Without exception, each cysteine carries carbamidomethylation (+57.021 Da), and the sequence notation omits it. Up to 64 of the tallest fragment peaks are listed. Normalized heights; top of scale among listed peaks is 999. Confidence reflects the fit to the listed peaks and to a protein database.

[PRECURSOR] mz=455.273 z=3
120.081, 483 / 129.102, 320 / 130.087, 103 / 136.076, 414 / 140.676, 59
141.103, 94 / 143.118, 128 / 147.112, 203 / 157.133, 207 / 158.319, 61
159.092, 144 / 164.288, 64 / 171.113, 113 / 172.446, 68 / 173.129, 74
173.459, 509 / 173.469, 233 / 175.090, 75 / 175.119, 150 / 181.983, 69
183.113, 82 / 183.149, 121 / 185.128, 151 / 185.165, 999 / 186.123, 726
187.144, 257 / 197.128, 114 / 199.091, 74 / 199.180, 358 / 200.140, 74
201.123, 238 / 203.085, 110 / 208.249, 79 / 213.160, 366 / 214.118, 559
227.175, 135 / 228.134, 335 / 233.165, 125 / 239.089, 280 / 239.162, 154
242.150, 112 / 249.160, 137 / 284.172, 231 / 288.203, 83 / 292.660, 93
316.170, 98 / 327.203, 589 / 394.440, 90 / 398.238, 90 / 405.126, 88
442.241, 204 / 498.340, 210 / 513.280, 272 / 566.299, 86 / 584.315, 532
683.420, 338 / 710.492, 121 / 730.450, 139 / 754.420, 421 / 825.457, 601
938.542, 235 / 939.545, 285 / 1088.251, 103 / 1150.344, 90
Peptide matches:
1. VINVLAGIAASAHK: 50%
2. VLNVLAGIAASAHK: 50%
These differ only by I and L, which have the same mass.
Observed mass: 1362.797 Da
Peak identities for the first candidate: 129.102 = y_1-H2O+, 130.087 = y_1-NH3+, 147.112 = y_1+, 185.165 = a_2+, 213.160 = b_2+, 242.150 = int(LAG), 284.172 = y_2+, 292.660 = y_6++, 327.203 = b_3+, 398.238 = int(NVLA), 442.241 = y_4+, 513.280 = y_5+, 566.299 = y_6-H2O+, 584.315 = y_6+, 754.420 = y_8+, 825.457 = y_9+, 938.542 = y_10+

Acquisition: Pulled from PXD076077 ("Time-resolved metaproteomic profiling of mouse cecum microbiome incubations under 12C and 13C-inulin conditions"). Proteolysis: trypsin. Acquired on Orbitrap Fusion with HCD.